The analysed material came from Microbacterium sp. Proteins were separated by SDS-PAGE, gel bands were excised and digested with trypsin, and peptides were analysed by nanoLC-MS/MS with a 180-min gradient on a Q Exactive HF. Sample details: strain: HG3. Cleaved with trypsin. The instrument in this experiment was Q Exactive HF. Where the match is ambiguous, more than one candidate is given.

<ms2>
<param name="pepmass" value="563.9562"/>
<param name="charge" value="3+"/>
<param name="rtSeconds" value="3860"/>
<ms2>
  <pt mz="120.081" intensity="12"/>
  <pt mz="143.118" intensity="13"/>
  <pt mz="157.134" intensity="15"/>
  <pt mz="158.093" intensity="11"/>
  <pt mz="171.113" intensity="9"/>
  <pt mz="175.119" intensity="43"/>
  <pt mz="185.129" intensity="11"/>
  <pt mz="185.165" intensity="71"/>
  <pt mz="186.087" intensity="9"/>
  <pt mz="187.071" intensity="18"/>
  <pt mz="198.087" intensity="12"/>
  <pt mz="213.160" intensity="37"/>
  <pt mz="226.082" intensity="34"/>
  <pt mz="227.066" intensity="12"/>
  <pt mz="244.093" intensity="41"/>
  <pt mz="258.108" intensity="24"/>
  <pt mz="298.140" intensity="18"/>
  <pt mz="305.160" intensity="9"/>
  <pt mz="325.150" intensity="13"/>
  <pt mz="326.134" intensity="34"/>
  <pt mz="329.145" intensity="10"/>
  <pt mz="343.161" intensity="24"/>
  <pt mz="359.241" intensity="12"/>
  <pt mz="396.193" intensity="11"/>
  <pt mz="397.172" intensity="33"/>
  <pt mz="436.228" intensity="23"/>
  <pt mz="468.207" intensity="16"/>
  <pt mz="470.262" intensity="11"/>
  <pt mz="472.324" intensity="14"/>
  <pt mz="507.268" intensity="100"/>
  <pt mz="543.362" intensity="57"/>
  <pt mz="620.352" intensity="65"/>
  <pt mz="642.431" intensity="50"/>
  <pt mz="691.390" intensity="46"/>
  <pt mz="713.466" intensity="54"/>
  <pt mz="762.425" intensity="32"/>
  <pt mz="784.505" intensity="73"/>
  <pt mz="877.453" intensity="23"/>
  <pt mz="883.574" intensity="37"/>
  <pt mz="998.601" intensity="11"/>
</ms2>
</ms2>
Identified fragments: y1 +R = 175.12, y3 +NF = 436.23, y4 +A = 507.27, y5 +I = 620.35, y6 +A = 691.39, y7 +A = 762.43, y8 +D = 877.45, b2 +IV = 213.16, b5 +ADA = 470.26, y1-NH3 = 158.09, y2-NH3 = 305.16, a2 = 185.17, internal VA-CO = 143.12, internal AI-CO = 157.13, internal VA = 171.11, internal AI = 185.13, internal NA = 186.09, internal AD = 187.07, internal ADA = 258.11, internal ADAA = 329.15, imm F = 120.08
Sequences that fit:
#1 IVADAASNADAAIANFR (0.99)
Mods: none | Chemical formula: C72H116N22O25 | Observed mass: 1688.847 Da | Order taken from the database: I1-V2, A3-A5, A6-A9, N15-F16
Apparently also in the isolation window: QDVAAVALALR/2 at m/z 563.83, with b2 = 244.09, b3 = 343.16, y3 = 359.24, y4 = 472.32, y5 = 543.36, y6 = 642.43, y7 = 713.47, y8 = 784.51, y9 = 883.57, y10 = 998.60